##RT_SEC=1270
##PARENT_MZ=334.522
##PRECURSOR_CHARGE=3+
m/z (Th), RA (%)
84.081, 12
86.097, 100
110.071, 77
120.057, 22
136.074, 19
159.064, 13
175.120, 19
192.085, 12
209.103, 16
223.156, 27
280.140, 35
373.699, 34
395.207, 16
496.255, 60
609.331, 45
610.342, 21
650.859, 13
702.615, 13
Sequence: LAAHLTGYR
Match probability: 99%
Modified residues: none
Calculated mass: 1000.5454 Da
Matched intensity: 76%
Backbone bonds with an ion: 5 of 8
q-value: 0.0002
Order not fixed by the main ion series: L1-A3, G7-Y8
Assignments: imm. L/I at 86.097; imm. H at 110.071; y4 at 496.255; y5 at 609.331; internal AAH at 280.140; y6^2+ at 373.699; imm. Y at 136.074; y1 at 175.120; y3 at 395.207; internal AH at 209.103

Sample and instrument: Species in the dataset: Streptococcus pneumoniae TIGR4 and Streptococcus pneumoniae D39. Sample conditions: strain: TIGR4; genotype: wild type; material: cell lysate; extract: size-exclusion fractions 4-5, >10 kDa, SDS-PAGE band. The digest was prepared with trypsin. What were the spectra measured on? Q Exactive HF.